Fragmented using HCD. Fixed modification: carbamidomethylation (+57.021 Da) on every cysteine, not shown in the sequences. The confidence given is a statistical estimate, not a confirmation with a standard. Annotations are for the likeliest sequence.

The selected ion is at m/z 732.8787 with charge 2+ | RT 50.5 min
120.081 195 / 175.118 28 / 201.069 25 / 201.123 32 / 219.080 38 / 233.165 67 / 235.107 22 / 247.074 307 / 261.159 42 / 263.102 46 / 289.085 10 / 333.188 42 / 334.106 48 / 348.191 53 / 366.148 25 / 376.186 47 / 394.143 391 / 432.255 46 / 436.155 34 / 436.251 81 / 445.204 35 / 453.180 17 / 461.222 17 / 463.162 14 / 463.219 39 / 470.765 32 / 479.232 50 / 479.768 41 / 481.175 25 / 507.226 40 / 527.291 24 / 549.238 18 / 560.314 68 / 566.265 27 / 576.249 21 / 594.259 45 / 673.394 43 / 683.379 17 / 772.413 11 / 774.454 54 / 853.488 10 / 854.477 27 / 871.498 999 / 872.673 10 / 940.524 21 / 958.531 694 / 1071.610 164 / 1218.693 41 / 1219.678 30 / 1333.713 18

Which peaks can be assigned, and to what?
175.12 y1, 333.19 y3, 432.26 y4, 560.31 y5, 673.39 y6, 871.50 y8, 436.25 y8++, 958.53 y9, 479.77 y9++, 1071.61 y10, 1218.69 y11, 1333.71 y12, 247.07 b2, 394.14 b3, 507.23 b4, 594.26 b5, 853.49 y8-H2O, 854.48 y8-NH3, 940.52 y9-H2O, 470.77 y9-H2O++, 576.25 b5-H2O, 219.08 a2, 366.15 a3, 479.23 a4, 566.27 a5, 201.12 int. LS, 233.17 int. FL-CO, 235.11 int. DF-CO, 261.16 int. FL, 263.10 int. DF, 348.19 int. FLS, 376.19 int. DFL, 463.22 int. DFLS, 120.08 imm F

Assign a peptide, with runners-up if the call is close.
  MDFLSPTLQVASR | near certain

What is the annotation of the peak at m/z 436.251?
The signal at m/z 436.251 is annotated y8++: the last 8 residues (PTLQVASR), charge 2+.